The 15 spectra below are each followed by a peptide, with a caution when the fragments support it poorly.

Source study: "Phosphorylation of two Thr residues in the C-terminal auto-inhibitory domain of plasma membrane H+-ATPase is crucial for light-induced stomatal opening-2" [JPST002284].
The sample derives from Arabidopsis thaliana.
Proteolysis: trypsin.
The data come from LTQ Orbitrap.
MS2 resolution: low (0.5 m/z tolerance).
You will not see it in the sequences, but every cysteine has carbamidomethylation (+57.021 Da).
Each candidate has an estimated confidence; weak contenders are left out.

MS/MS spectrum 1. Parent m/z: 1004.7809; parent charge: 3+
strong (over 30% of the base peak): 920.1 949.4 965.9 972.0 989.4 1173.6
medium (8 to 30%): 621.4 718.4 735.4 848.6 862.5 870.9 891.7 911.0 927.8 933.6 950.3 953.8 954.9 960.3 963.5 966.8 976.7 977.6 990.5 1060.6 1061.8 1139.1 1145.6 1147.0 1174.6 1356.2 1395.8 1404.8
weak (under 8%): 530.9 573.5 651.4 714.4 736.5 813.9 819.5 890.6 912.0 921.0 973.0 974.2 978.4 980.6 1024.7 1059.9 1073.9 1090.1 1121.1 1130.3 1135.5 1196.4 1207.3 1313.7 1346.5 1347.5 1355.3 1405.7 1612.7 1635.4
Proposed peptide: KDEEDTTAVAIGGS(ph)ASSS(ph)PVTLNGGGFVGK at M+1 (low, 60%) / KDEEDTTAVAIGGS(ph)ASS(ph)SPVTLNGGGFVGK at M+1 (very low, 15%) / KDEEDTTAVAIGGSAS(ph)SS(ph)PVTLNGGGFVGK at M+1 (very low, 10%)
Positional isomers that this scan does not fully resolve.
Peak identities for the leading candidate: 920.1: y19++; 989.4: b9+; 1173.6: b11+; 972.0: parent-H3PO4+++; 949.4: y10+; 976.7: y20++; 990.5: b9+ iso1; 1174.6: b11+ iso1; 735.4: y8+; 933.6: b19-H3PO4++; 1060.6: b10+; 1404.8: b28++; 870.9: y19-H3PO4++; 848.6: y9+; 911.0: y19-H2O++; 1395.8: b28-H2O++; 1147.0: b23-H3PO4++; 621.4: y7+; 1145.6: y12+; 891.7: y18++; 927.8: y20-H3PO4++; 718.4: b6+ or y8-NH3+; 950.3: y10+ iso1; 736.5: y8+ iso1; 1355.3: b27++; 530.9: b10++; 651.4: y14-H3PO4++; 813.9: y17-H3PO4++; 1090.1: b22-H3PO4++; 573.5: y12++; 714.4: b15-H3PO4++; 1612.7: b16+; 819.5: b7+

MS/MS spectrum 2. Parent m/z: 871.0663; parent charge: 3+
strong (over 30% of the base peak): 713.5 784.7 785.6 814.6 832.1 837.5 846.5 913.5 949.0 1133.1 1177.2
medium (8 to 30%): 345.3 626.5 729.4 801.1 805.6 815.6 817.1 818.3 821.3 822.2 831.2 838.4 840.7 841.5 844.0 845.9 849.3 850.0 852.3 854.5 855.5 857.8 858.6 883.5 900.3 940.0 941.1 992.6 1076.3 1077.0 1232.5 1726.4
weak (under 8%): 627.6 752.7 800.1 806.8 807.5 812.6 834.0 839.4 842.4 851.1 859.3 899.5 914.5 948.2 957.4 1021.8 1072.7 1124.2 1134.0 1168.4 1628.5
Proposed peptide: LVDQCLES(ph)NDNSDGVVASPALPTK at M+2 (moderate, 75%) / LVDQCLESNDNS(ph)DGVVASPALPTK at M+2 (very low, 15%)
Positional isomers that this scan does not fully resolve.
Peak identities for the leading candidate: 1133.1: b21++; 784.7: y8+; 949.0: b17++; 913.5: b16++; 785.6: y8+ iso1; 713.5: y7+; 814.6: b14++; 837.5: parent-H3PO4+++; 345.3: y3+; 626.5: y6+; 805.6: b14-H2O++; 841.5: b7-NH3+; 883.5: y9+; 940.0: b17-H2O++; 858.6: b7+; 729.4: b6+; 1232.5: b23++; 900.3: b17-H3PO4++; 1021.8: y11-H2O+; 842.4: b7-NH3+ iso1; 627.6: y6+ iso1; 1124.2: b21-H2O++

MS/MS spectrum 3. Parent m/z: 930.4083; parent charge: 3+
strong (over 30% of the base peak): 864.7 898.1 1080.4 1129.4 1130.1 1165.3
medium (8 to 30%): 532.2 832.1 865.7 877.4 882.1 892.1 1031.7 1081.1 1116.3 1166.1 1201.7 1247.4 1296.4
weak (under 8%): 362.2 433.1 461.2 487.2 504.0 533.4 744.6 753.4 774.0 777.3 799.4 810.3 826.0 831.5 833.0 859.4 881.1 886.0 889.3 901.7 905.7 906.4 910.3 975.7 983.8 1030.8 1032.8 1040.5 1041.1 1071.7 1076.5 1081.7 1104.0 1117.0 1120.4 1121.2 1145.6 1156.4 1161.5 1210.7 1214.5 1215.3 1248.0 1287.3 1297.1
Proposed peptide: VVYVAPPRPPS(ph)PVREGS(ph)EEGSS(ph)PR (low, 45%) / VVYVAPPRPPS(ph)PVREGSEEGS(ph)S(ph)PR (very low, 35%) / VVYVAPPRPPS(ph)PVREGS(ph)EEGS(ph)SPR (very low, 10%)
Positional isomers that this scan does not fully resolve.
Peak identities for the leading candidate: 1129.4: y19++; 898.1: parent-H3PO4+++; 864.7: y22+++ or b8-H2O+; 1165.3: y20++; 1081.1: y18++; 1116.3: y20-H3PO4++; 1296.4: y22++; 1247.4: y22-H3PO4++; 532.2: b5+; 774.0: y13++; 1214.5: y21++; 533.4: b5+ iso1; 1210.7: b22-H3PO4++; 1104.0: b19++; 461.2: b4+; 1145.6: b11-H3PO4+; 362.2: b3+; 910.3: y8-H3PO4+; 1076.5: b10+

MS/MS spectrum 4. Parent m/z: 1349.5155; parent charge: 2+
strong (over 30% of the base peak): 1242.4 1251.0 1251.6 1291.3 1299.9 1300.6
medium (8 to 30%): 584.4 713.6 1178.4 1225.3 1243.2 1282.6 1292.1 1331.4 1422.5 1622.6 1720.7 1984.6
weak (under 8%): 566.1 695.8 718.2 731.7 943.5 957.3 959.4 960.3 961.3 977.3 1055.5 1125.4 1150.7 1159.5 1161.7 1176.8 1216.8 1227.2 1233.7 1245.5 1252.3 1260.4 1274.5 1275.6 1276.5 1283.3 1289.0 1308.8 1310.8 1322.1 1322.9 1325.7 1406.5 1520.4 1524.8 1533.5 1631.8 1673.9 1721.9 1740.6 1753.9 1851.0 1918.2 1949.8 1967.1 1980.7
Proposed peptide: SCNSNADEVAENS(ph)S(ph)DEDEPKVLK at M+1 (very high, 98%)
Peak identities: 1299.9: parent-H3PO4++; 1291.3: b12+; 1292.1: b12+ iso1; 1622.6: y14-H3PO4+; 713.6: y6+; 1984.6: b17+; 584.4: y5+; 1720.7: y14+; 1225.3: y21++; 1422.5: y12-H3PO4+; 977.3: b9+; 1851.0: y16-H3PO4+; 960.3: b9-NH3+; 1274.5: b12-NH3+; 1055.5: y9-NH3+; 1631.8: y13-H2O+; 1227.2: b22-H3PO4++; 1740.6: b15+; 961.3: b9-NH3+ iso1; 1406.5: y11+; 1275.6: b12-NH3+ iso1; 959.4: b9-H2O+

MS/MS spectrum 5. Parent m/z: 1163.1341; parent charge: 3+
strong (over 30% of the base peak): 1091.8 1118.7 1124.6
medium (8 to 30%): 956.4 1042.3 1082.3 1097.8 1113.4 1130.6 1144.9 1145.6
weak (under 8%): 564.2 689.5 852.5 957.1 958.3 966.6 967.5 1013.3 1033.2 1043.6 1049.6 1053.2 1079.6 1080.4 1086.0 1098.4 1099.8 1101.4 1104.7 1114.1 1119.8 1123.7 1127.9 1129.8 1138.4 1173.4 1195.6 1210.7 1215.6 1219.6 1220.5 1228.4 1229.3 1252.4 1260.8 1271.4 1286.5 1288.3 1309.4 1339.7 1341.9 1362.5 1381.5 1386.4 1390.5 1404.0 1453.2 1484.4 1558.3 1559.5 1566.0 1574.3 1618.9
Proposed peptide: EIS(ph)HDS(ph)SDEEDGDGGKNTNEMLNYGLTIASK at M+1 (very low, 25%) / EIS(ph)HDSS(ph)DEEDGDGGKNTNEMLNYGLTIASK at M+1 (very low, 20%) / EISHDS(ph)S(ph)DEEDGDGGKNTNEMLNYGLTIASK at M+1 (very low, 15%) / EISHDS(ph)SDEEDGDGGKNT(ph)NEMLNYGLTIASK at M+1 (very low, 10%) / other (very low, 30%)
Positional isomers that this scan does not fully resolve.
Peak identities for the leading candidate: 1042.3: y20++; 956.4: y18++; 1082.3: y29+++; 1099.8: y21++; 966.6: y9+; 852.5: y8+; 1386.4: b11-H2O+; 1079.6: y10+; 1271.4: b10-H2O+; 689.5: y7+; 1210.7: y11+; 1339.7: y12+; 564.2: b5-H3PO4+; 967.5: y9+ iso1

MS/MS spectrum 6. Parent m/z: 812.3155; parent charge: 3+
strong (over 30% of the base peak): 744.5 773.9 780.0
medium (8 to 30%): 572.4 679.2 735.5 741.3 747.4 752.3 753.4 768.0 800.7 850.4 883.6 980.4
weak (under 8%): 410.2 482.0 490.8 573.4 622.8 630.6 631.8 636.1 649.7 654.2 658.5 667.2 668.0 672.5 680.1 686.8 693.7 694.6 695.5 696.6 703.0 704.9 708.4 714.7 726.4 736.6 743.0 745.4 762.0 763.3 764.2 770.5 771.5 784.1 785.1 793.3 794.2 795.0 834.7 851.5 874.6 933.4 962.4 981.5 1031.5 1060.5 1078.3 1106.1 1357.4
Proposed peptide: HSHHHS(ph)SSTPSAAT(ph)PT(ph)PTAGAR (very low, 15%) / HSHHHSS(ph)STPSAAT(ph)PT(ph)PTAGAR (very low, 10%) / HSHHHS(ph)SSTPS(ph)AATPT(ph)PTAGAR (very low, 10%) / HSHHHSS(ph)STPS(ph)AATPT(ph)PTAGAR (very low, 10%) / other (low, 55%)
Positional isomers that this scan does not fully resolve.
Peak identities for the leading candidate: 780.0: parent-H3PO4+++; 744.5: b14-H3PO4++; 768.0: y16-H3PO4++; 850.4: y8+; 572.4: y6+; 735.5: y7-H2O+; 883.6: b16-H3PO4++; 679.2: y13++ or b19-H3PO4+++; 753.4: y7+; 752.3: y8-H3PO4+; 980.4: b9-H3PO4+; 490.8: b9-H3PO4++; 703.0: b13++; 981.5: b9-H3PO4+ iso1; 1106.1: y20++; 573.4: y6+ iso1; 933.4: y9-H3PO4+; 736.6: y7-H2O+ iso1

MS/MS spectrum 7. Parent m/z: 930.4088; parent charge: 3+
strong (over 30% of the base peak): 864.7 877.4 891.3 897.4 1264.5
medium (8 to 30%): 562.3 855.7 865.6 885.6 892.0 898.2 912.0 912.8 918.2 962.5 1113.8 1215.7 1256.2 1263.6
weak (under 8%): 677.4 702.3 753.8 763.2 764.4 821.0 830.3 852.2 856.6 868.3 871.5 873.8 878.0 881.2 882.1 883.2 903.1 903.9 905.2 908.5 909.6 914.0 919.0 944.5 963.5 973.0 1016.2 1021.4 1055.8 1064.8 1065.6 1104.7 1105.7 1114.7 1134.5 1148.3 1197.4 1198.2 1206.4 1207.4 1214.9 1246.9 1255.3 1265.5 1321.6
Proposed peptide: YRSPSSTELLESGN(deam)HS(ph)PTSDSVDGGK at M+1 (low, 45%) / YRSPSSTELLESGNHS(ph)PTSDSVDGGK at M+2 (very low, 35%) / YRSPSSTELLES(ph)GNHSPTSDSVDGGK at M+2 (very low, 10%)
Peak identities for the leading candidate: 897.4: parent-H3PO4+++; 1264.5: b23++; 864.7: b16-H3PO4++; 892.0: y18-H3PO4++; 962.5: y10+; 1263.6: b11+; 1113.8: b20++; 562.3: y6+; 1215.7: b23-H3PO4++; 963.5: y10+ iso1; 1321.6: b25++; 908.5: b8+; 1021.4: b9+; 677.4: y7+

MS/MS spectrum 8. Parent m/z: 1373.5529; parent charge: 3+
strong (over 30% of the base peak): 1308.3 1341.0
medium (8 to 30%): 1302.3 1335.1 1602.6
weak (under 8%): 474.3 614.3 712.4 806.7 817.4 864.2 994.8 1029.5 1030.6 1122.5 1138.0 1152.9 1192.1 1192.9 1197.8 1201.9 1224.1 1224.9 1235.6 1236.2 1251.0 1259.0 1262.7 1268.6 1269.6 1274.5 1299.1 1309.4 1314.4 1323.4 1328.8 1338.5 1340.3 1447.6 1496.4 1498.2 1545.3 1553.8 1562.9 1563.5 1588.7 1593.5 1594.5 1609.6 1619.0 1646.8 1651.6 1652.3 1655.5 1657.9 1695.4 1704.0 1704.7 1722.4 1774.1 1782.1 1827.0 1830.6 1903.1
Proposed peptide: AEDDQEEPDFEVVDKGVEFDDDLETEKS(ph)DGT(ph)IGER at M+1 (moderate, 65%) / AEDDQEEPDFEVVDKGVEFDDDLET(ph)EKSDGT(ph)IGER at M+1 (very low, 15%) / AEDDQEEPDFEVVDKGVEFDDDLET(ph)EKS(ph)DGTIGER at M+1 (very low, 10%)
Positional isomers that this scan does not fully resolve.
Peak identities for the leading candidate: 1341.0: parent-H3PO4+++; 1308.3: y22++; 1602.6: y27++ or y28-H3PO4++; 1830.6: b32-H3PO4++; 1201.9: y21-H3PO4++; 1704.0: b29++; 1545.3: y26++; 1259.0: y22-H3PO4++; 614.3: y6-H3PO4+; 817.4: b7+; 1030.6: y26+++; 474.3: y4+; 1774.1: b31-H3PO4++; 1562.9: b27++

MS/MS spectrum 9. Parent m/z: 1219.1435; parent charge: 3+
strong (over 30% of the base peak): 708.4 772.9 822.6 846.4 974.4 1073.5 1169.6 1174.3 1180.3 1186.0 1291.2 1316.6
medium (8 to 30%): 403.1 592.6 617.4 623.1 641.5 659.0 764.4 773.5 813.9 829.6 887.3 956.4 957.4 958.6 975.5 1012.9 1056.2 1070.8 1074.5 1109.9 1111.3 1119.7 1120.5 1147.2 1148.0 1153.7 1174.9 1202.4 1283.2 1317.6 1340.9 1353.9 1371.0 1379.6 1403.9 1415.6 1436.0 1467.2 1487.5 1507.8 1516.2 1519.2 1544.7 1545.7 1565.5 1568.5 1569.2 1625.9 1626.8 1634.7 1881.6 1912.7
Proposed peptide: FFTQVGSES(ph)EDES(ph)DYEVEVNEVQNDDVNNR at M+2 (low, 55%) / FFTQVGS(ph)ESEDES(ph)DYEVEVNEVQNDDVNNR at M+2 (very low, 25%) / FFTQVGS(ph)ES(ph)EDESDYEVEVNEVQNDDVNNR at M+2 (very low, 15%)
Positional isomers that this scan does not fully resolve.
Peak identities for the leading candidate: 1186.0: parent-H3PO4+++; 772.9: y13++; 1174.3: y19++; 1316.6: y11+; 974.4: y8+; 1169.6: b19++; 822.6: y14++; 708.4: y12++; 1291.2: b21++; 846.4: y7+; 1073.5: y9+; 1881.6: b15+; 1070.8: b18-H3PO4++; 1544.7: y13+; 1340.9: b22++; 1516.2: y25++; 1109.9: y18++; 1317.6: y11+ iso1; 1467.2: y25-H3PO4++; 887.3: y15++; 1415.6: y12+; 617.4: y5+; 1912.7: b16-H3PO4+; 975.5: y8+ iso1; 1565.5: y26++; 1487.5: y24++; 1074.5: y9+ iso1; 1379.6: y22++; 659.0: y11++; 956.4: y8-H2O+; 1545.7: y13+ iso1; 403.1: y3+; 1519.2: b25++

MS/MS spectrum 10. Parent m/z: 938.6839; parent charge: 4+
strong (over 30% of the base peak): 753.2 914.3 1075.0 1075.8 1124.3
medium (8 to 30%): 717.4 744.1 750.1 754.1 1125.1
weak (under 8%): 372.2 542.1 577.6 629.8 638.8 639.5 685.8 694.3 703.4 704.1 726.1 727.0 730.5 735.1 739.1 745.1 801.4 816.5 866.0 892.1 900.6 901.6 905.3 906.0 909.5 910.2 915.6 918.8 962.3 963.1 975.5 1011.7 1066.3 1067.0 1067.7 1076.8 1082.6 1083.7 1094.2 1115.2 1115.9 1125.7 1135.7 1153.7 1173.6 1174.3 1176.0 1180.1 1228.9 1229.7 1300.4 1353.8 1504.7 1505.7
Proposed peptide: KKTGGNTETETEEVPEAS(ph)EEEIEAPVQEEKPQK at M+1 (high, 90%)
Peak identities: 1124.3: y19++; 753.2: b14++; 1075.8: y18++; 914.3: parent-H3PO4++++; 750.1: y19+++ or y20-H3PO4+++; 717.4: y18+++; 1504.7: b14+; 962.3: y17-H3PO4++; 1082.6: y9+; 1173.6: y20++; 1505.7: b14+ iso1; 638.8: b12++; 703.4: b13++; 901.6: b17++; 1083.7: y9+ iso1; 892.1: y15++; 816.5: b8+; 1153.7: y10+; 372.2: y3+; 866.0: b16++

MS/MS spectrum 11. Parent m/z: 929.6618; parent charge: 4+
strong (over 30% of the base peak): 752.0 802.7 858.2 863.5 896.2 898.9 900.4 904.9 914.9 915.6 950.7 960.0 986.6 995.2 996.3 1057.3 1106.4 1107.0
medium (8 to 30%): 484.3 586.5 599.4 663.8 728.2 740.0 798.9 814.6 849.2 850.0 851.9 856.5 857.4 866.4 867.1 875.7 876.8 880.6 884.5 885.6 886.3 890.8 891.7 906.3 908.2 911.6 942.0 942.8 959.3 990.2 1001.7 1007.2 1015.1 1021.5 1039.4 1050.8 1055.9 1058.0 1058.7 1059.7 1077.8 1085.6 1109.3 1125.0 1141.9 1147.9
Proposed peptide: WSPLDESELS(ph)QDEEAADQTGQEEDASTVPLTKK at M+2 (very low, 30%) / WS(ph)PLDESELSQDEEAADQTGQEEDASTVPLTKK at M+2 (very low, 30%) / WSPLDES(ph)ELSQDEEAADQTGQEEDASTVPLTKK at M+2 (very low, 25%)
Positional isomers that this scan does not fully resolve.
Peak identities for the leading candidate: 752.0: y14++; 904.9: parent-H3PO4++++; 960.0: y18++; 995.2: y19++; 1057.3: b9+ or b19-H3PO4++; 1106.4: b19++; 802.7: y15++; 1059.7: y10+ or y20++; 856.5: y8-NH3+; 866.4: y16++; 1039.4: b9-H2O+ or y28+++; 586.5: y5+; 885.6: b16-H3PO4++; 728.2: b6+; 857.4: y8-NH3+ iso1; 599.4: b5+; 1055.9: b18++; 1007.2: b18-H3PO4++; 484.3: b4+

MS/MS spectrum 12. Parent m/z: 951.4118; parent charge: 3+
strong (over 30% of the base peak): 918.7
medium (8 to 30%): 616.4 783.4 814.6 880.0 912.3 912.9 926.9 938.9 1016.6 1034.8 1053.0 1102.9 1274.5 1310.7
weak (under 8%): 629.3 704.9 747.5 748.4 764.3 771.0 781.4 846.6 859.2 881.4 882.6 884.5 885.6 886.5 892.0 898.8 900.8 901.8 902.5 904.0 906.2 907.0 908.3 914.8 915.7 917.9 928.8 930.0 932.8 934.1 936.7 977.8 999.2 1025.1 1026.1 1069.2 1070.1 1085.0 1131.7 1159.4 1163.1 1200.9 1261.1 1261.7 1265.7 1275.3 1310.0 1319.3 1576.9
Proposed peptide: VTCETEVTNKVTTLDCSES(ph)PSEAGR at M+2 (high, 85%) / other (very low, 15%)
Peak identities: 912.3: y8+; 926.9: b16++; 1274.5: y11+; 783.4: y7+; 1016.6: y18++; 1034.8: b18++; 616.4: y6+; 1275.3: y11+ iso1; 1069.2: b19-H3PO4++; 1261.1: b23-H3PO4++; 902.5: b8-H2O+; 1159.4: y10+; 1261.7: b11+; 1576.9: b14+; 846.6: b15++

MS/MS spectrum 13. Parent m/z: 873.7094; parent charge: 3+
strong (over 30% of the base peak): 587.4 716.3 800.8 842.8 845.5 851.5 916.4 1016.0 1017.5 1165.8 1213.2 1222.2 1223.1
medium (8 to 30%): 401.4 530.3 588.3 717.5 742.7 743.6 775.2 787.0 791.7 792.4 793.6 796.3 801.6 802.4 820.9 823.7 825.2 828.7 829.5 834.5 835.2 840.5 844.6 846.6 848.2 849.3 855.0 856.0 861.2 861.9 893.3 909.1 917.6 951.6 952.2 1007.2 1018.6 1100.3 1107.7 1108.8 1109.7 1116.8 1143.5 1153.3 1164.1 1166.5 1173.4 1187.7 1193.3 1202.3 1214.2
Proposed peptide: DVGDCS(ph)SEGRATDGLTAEEGELIR at M+2 (moderate, 80%) / DVGDCSS(ph)EGRATDGLTAEEGELIR at M+2 (very low, 20%)
Positional isomers that this scan does not fully resolve.
Peak identities for the leading candidate: 1222.2: b23++; 1017.5: y9+; 916.4: y8+; 845.5: y7+; 716.3: y6+; 1165.8: b22++; 851.5: b16++; 1016.0: b19++; 1213.2: b23-H2O++; 587.4: y5+; 800.8: b15++; 1202.3: y22++; 840.5: parent-H3PO4+++; 846.6: y7+ iso1; 1018.6: y9+ iso1; 951.6: b18++; 844.6: y16++; 1108.8: b21++; 1173.4: y21++ or b23-H3PO4++; 1187.7: y11+; 917.6: y8+ iso1; 588.3: y5+ iso1; 401.4: y3+; 530.3: y4+; 909.1: y17++; 1143.5: b10+

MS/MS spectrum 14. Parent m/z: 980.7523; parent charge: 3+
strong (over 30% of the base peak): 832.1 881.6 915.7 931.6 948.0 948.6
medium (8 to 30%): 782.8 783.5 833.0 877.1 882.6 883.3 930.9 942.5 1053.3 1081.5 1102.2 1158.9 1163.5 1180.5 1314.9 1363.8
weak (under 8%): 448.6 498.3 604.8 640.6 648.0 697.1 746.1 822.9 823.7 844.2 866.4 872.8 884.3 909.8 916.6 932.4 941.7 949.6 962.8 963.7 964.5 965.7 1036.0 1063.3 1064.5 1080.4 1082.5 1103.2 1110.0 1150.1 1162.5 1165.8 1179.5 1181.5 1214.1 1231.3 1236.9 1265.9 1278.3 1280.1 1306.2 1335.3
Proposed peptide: TLS(ph)DQLNEVVVGDS(ph)DDVVSS(ph)NVRPR (low, 45%) / TLS(ph)DQLNEVVVGDS(ph)DDVVS(ph)SNVRPR (low, 45%) / other (very low, 10%)
Positional isomers that this scan does not fully resolve.
Peak identities for the leading candidate: 832.1: y14++; 948.0: parent-H3PO4+++; 915.7: b16-H2O++; 881.6: y15++; 930.9: y16++; 782.8: y14-H3PO4++ or y21-H3PO4+++; 1314.9: y23-H3PO4++; 883.3: b8-H3PO4+; 1053.3: y19-H3PO4++; 1102.2: y19++; 1081.5: b10-H3PO4+; 1363.8: y23++; 1180.5: b11-H3PO4+; 1158.9: y20++ or b21-H3PO4++; 746.1: y12++; 1179.5: b10+; 1181.5: b11-H3PO4+ iso1; 1080.4: b9+; 1280.1: y22++; 1082.5: b10-H3PO4+ iso1; 1162.5: b10-NH3+; 1231.3: y22-H3PO4++; 884.3: b8-H3PO4+ iso1

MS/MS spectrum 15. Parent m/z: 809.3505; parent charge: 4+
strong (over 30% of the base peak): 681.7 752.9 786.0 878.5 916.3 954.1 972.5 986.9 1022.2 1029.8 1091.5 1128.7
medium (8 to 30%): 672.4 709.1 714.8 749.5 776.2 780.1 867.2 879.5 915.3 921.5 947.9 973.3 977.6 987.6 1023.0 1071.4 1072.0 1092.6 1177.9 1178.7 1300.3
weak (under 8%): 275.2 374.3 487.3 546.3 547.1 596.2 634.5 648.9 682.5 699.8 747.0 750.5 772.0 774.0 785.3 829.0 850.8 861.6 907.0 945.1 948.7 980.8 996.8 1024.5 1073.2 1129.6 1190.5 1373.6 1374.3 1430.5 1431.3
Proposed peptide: RKGDGDDEES(ph)EDESAEN(deam)VVNVEDFLVQK at M+1 (very low, 35%) / RKGDGDDEES(ph)EDESAENVVNVEDFLVQK at M+2 (very low, 35%) / RKGDGDDEESEDES(ph)AENVVNVEDFLVQK at M+2 (very low, 20%)
Peak identities for the leading candidate: 786.0: b21+++; 1022.2: b18++; 954.1: b25+++; 878.5: y7+; 1029.8: b27+++; 1128.7: b20++; 972.5: b17++; 916.3: b24+++; 1091.5: y9+; 1072.0: b19++; 1071.4: b10-H3PO4+; 749.5: y6+; 879.5: y7+ iso1; 1178.7: b21++; 977.6: y8+; 1092.6: y9+ iso1; 921.5: b25-H3PO4+++; 1300.3: b23++; 915.3: b16++; 634.5: y5+; 1374.3: b24++; 487.3: y4+; 1190.5: y10+; 374.3: y3+; 275.2: y2+; 772.0: b13++; 850.8: b15++; 750.5: y6+ iso1; 546.3: y9++